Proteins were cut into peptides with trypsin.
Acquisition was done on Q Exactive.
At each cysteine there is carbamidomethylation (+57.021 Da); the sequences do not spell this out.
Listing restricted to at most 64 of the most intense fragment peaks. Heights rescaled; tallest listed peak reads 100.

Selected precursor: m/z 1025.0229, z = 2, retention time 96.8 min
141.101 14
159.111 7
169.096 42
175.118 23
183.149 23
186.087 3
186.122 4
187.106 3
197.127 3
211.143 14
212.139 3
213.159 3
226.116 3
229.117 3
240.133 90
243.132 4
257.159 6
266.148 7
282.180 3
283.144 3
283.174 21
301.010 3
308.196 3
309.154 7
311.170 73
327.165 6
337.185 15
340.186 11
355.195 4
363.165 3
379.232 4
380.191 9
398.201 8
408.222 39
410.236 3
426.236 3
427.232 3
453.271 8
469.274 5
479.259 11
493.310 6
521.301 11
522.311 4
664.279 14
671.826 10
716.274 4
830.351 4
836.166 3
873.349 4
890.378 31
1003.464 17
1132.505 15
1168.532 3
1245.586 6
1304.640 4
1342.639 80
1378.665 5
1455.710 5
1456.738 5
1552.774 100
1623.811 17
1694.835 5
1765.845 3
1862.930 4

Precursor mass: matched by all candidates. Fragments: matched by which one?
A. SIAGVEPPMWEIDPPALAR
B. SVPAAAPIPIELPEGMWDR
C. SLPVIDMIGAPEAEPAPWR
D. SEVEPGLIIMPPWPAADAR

SVPAAAPIPIELPEGMWDR, listed as B. The b and y ion matches total 1 for A, 16 for B, 1 for C and 1 for D.

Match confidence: 99%
Explained peaks:
159.111 a2
169.096 b2-H2O
175.118 y1
183.149 internal-PI-CO
187.106 b2
197.127 internal-VP
211.143 internal-PI
240.133 internal-PAA
243.132 internal-IE
266.148 b3-H2O
282.180 internal-API
308.196 internal-PIP
311.170 internal-PAAA
337.185 b4-H2O
340.186 internal-PIE
355.195 b4
379.232 internal-APIP
408.222 b5-H2O
426.236 b5
453.271 internal-IPIE
479.259 b6-H2O
664.279 y5
671.826 y11++
873.349 y7-NH3
890.378 y7
1003.464 y8
1132.505 y9
1245.586 y10
1342.639 y11
1455.710 y12
1552.774 y13
1623.811 y14
1694.835 y15
1862.930 y17